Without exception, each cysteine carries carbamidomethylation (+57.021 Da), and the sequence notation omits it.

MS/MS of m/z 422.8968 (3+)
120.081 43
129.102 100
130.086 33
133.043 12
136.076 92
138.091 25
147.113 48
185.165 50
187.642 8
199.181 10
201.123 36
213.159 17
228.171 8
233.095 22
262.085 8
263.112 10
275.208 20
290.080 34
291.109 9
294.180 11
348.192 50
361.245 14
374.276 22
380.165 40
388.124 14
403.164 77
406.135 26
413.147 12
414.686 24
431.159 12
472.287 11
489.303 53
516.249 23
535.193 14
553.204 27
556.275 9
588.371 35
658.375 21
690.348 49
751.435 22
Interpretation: CELLYVDVKK
Chance of being right: 99%
Modifications: only the fixed ones | Elemental formula: C57H95N13O17S | Calculated mass: 1265.6690 Da | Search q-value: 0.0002 | Species: Flavobacterium johnsoniae | Precursor neutral mass: 1265.669 Da | Residues whose order the peaks leave open: C1-E2
Ion assignments: y1 = 147.11 | y2 = 275.21 | y3 = 374.28 | y3^2+ = 187.64 | y4 = 489.30 | y5 = 588.37 | y6 = 751.44 | b2 = 290.08 | b3 = 403.16 | b4 = 516.25 | y1-18 = 129.10 | y1-17 = 130.09 | a1 = 133.04 | a2 = 262.09 | internal-VK = 228.17 | immonium Y = 136.08

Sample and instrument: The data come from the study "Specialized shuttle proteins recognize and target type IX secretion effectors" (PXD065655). Source organism: Flavobacterium johnsoniae. Experimental condition: strain: CJ1827 (streptomycin-resistant derivative of ATCC 17061); material: cell lysate; medium: Casitone Yeast Extract (CYE); extract: anti-GFP co-immunoprecipitation after DSSO cross-linking. Digestion of the proteins employed trypsin. Acquired on Q Exactive Plus. These are deconvoluted peaks, so an ion of higher charge, the precursor included, can appear at its 1+ m/z.